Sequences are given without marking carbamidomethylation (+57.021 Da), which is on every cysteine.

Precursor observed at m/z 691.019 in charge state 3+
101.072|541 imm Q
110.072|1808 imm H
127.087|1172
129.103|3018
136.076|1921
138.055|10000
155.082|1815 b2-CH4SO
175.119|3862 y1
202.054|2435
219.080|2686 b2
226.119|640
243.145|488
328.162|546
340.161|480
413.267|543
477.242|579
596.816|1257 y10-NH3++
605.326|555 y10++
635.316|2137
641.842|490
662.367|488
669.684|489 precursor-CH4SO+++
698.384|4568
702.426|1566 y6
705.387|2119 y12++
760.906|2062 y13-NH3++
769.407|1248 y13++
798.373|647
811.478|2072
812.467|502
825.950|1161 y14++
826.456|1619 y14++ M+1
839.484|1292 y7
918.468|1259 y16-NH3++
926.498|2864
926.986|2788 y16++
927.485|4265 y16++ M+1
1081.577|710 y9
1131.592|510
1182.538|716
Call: AM(ox)SDLQSLQNQHTNALKR
Confidence in the match: 0.99
Other contenders: n/a
Elemental formula: C84H143N29O30S; Calculated mass: 2070.0276 Da; Intensity explained: 47%; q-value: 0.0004; Species: Homo sapiens; Measured neutral mass: 2070.035 Da

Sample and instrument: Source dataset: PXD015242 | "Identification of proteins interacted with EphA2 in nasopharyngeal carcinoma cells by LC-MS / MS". The sample derives from Homo sapiens. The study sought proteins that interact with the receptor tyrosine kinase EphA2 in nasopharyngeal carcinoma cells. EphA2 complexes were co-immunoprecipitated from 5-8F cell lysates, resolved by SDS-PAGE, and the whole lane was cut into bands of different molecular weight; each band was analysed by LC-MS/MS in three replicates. Experimental condition: strain: 5-8F nasopharyngeal carcinoma cell line; material: cell lysate; health: nasopharyngeal carcinoma; extract: anti-EphA2 co-immunoprecipitate, SDS-PAGE in-gel tryptic digest. Protein digestion was performed with trypsin. The instrument was Q Exactive, and the fragmentation method was HCD.